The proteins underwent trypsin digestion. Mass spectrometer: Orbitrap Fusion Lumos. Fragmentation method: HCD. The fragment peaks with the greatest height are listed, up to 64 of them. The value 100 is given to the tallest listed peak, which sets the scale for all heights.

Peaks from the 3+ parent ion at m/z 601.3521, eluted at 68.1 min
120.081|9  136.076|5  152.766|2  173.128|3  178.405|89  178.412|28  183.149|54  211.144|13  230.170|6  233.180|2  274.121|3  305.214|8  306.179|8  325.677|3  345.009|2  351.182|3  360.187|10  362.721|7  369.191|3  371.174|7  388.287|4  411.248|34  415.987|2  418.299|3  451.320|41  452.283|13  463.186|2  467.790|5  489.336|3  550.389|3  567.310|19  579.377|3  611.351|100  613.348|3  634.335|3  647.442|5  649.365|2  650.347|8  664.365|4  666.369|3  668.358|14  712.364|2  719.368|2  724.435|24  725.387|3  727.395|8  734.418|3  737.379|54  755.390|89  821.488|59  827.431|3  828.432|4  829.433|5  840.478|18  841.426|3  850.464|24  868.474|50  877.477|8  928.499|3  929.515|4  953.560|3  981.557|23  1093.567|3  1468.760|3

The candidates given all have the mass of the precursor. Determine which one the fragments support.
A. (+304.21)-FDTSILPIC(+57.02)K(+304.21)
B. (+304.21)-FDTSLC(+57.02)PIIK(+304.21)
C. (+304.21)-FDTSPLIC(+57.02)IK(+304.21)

A, which is (+304.21)-FDTSILPIC(+57.02)K(+304.21).

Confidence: very strong
Matched peaks:
ion	m/z
y2	611.35
b4	755.39
y4	821.49
int. LP-CO	183.15
b4-H2O	737.38
b5	868.47
y1	451.32
y4^2+	411.25
y3	724.44
b5-H2O	850.46
b6	981.56
b2	567.31
a5	840.48
b3	668.36
int. LP	211.14
b1	452.28
imm. F	120.08
a4	727.40
y2^2+	306.18
b3-H2O	650.35
tag ion	305.21
y3^2+	362.72
int. PIC(+57.02)	371.17
y5^2+	467.79
a6	953.56
int. IC(+57.02)	274.12